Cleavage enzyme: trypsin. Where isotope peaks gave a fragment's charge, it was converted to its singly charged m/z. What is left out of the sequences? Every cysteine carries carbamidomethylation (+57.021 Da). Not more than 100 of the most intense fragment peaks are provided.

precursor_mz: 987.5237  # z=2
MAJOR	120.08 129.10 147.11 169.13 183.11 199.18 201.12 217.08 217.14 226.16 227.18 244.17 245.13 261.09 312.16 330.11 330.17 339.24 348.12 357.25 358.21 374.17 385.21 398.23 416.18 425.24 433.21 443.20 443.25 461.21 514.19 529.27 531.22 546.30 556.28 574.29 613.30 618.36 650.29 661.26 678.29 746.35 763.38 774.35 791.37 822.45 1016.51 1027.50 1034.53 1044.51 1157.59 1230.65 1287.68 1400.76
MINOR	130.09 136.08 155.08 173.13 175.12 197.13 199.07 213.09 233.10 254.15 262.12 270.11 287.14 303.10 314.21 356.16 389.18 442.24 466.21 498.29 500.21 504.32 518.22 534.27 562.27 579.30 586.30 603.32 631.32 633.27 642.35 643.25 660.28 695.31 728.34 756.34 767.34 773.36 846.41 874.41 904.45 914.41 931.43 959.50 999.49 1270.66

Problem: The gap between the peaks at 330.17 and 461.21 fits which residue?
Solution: Subtraction gives 131.04, which matches the residue mass of methionine (M) (131.04).

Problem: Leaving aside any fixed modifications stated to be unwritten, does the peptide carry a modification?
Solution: No, none.

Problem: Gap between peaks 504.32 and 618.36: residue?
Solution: The interval measures 114.04 and matches asparagine (N), residue mass 114.04.

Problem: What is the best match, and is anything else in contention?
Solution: ISEMLLGPVPDGFNFLPK
Confidence in the match: very strong
Other possibilities: n/a

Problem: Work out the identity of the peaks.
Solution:
147.11  y1
244.17  y2
357.25  y3
504.32  y4
618.36  y5
822.45  y7
1034.53  y9
1230.65  y11
1287.68  y12
1400.76  y13
201.12  b2
330.17  b3
461.21  b4
574.29  b5
129.10  y1-H2O
130.09  y1-NH3
226.16  y2-H2O
339.24  y3-H2O
1016.51  y9-H2O
1270.66  y12-NH3
183.11  b2-H2O
312.16  b3-H2O
443.20  b4-H2O
556.28  b5-H2O
173.13  a2
433.21  a4
546.30  a5
155.08  int GP
169.13  int PV-CO
197.13  int PV
199.07  int SE-H2O
199.18  int LL-CO
213.09  int PD
217.08  int SE
217.14  int ML-CO
227.18  int LL
233.10  int EM-CO
245.13  int ML
254.15  int GPV
261.09  int EM
262.12  int FN
270.11  int PDG
330.11  int SEM-H2O
348.12  int SEM
356.16  int EML-H2O
358.21  int MLL
374.17  int EML
466.21  int GFNF
531.22  int PDGFN
613.30  int PVPDGF
678.29  int PDGFNF
120.08  F immonium

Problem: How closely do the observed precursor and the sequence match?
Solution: Theoretical m/z 987.5239; mass error -0.2 ppm.

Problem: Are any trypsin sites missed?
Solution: There are none.

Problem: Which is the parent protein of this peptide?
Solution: tRNA-dihydrouridine(47) synthase [NAD(P)(+)] (LOC118273146, A0A9R0DA39, Spodoptera frugiperda), residues 596 to 613; number of other genes with the same peptide: 2.

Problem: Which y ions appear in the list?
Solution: y1, y2, y3, y4, y5, y7, y9, y11, y12 and y13.